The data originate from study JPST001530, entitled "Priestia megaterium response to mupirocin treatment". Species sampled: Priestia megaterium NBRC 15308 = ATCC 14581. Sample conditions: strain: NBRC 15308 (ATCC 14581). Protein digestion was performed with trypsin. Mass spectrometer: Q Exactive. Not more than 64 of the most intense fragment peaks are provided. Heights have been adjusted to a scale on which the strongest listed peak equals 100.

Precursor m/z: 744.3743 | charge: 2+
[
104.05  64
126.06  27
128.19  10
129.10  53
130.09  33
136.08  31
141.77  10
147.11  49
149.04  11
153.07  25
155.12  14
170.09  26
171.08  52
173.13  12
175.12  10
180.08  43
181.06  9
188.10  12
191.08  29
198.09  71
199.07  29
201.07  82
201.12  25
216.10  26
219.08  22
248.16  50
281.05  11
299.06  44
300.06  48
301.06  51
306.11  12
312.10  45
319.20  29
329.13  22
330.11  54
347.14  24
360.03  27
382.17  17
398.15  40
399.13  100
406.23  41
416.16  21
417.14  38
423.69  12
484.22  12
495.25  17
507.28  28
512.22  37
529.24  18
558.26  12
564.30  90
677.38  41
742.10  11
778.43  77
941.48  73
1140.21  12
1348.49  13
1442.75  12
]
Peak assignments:
  147.11 y1+
  248.16 y2+
  319.20 y3+
  406.23 y4+
  507.28 y5+
  564.30 y6+
  677.38 y7+
  778.43 y8+
  941.48 y9+
  216.10 b2+
  347.14 b3+
  129.10 y1-H2O+
  130.09 y1-NH3+
  198.09 b2-H2O+
  199.07 b2-NH3+
  329.13 b3-H2O+
  330.11 b3-NH3+
  416.16 b4-H2O+
  417.14 b4-NH3+
  529.24 b5-H2O+
  188.10 a2+
  173.13 internal SL-CO
  191.08 internal SM-CO
  201.07 internal SM-H2O
  201.12 internal SL
  219.08 internal SM
  306.11 internal SMS
  104.05 imm. M
  136.08 imm. Y
Peptide candidates:
1. QSMSLYTLGTSATK (99%)
Mods: none
Chemical formula: C63H106N16O23S
Error: +0.2 ppm
Neutral mass: 1486.734 Da
Residues whose order the peaks leave open: Q1-S2, S4-L5